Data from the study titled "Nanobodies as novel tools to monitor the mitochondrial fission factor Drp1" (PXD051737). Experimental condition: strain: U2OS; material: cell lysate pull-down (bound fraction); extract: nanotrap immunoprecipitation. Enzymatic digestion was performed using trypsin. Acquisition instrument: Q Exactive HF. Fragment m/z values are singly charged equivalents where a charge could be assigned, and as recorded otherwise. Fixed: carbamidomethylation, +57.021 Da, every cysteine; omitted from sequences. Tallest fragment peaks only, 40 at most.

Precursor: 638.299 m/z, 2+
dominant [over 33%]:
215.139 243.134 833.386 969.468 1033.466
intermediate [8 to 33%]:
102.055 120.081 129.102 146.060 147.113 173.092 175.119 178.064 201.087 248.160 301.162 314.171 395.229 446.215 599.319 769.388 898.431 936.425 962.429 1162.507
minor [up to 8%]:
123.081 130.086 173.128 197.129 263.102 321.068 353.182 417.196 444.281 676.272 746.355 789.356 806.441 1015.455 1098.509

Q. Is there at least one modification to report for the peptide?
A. Yes. Present: oxidation on M6.

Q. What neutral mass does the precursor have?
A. From (m/z − 1.00728) × 2 we get 1274.583 Da.

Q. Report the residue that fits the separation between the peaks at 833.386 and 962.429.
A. Spacing 129.043 -> glutamate (E), residue mass 129.043.

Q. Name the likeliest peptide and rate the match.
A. LEAESM[+15.9949]GFFTK, very high, 99%

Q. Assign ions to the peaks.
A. 102.055 (immonium E), 120.081 (immonium F), 129.102 (y1-H2O), 130.086 (y1-NH3), 147.113 (y1), 173.092 (int. EA-CO), 201.087 (int. EA), 215.139 (a2), 243.134 (b2), 248.160 (y2), 314.171 (b3), 395.229 (y3), 417.196 (y7 2+), 599.319 (y5), 746.355 (y6), 769.388 (y7-CH4SO), 833.386 (y7), 898.431 (y8-CH4SO), 962.429 (y8), 969.468 (y9-CH4SO), 1015.455 (y9-H2O), 1033.466 (y9), 1098.509 (y10-CH4SO), 1162.507 (y10)